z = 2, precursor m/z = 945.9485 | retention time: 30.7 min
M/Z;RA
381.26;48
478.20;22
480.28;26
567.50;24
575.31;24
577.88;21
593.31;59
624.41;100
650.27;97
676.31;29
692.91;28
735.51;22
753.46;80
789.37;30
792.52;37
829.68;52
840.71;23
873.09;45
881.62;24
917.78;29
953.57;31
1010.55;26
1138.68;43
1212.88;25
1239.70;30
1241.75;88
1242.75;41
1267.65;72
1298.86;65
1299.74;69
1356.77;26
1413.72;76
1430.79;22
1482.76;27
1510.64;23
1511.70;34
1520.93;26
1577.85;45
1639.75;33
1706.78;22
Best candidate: GKEYD[+57.0215]SC[+57.0215]IKEGSVFSK (confidence 35%) or GKEYDSC[+57.0215]IK[+57.0215]EGSVFSK (confidence 20%) or GK[+57.0215]EYDSC[+57.0215]IKEGSVFSK (confidence 5%) or another sequence or form (confidence 40%)
Neutral mass: 1889.882 Da
Fragment annotation under the best match:
381.26 → y3
480.28 → y4
567.50 → y5
624.41 → y6
753.46 → y7
881.62 → y8
577.88 → y10^2
1241.75 → y11
1413.72 → y12
789.37 → y13^2
917.78 → y15^2
478.20 → b4
650.27 → b5
1010.55 → b8
1138.68 → b9
1267.65 → b10
1510.64 → b13
829.68 → b14^2
873.09 → b15^2
735.51 → y7-18
1639.75 → b14-18
1239.70 → a10
1482.76 → a13
1242.75 → y11 iso1

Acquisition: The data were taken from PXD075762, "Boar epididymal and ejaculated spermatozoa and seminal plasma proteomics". Sample origin: Sus scrofa domesticus. Sample conditions: strain: Pietrain; material: ejaculated spermatozoa; health: mature fertile; fraction: gel band 18; extract: SDS extraction, SDS-PAGE in-gel tryptic digest. Digestion: trypsin. Peptides were fragmented with CID and the spectra were recorded on LTQ Orbitrap Velos. Fragments were measured at unit resolution, so match them within 0.5 m/z.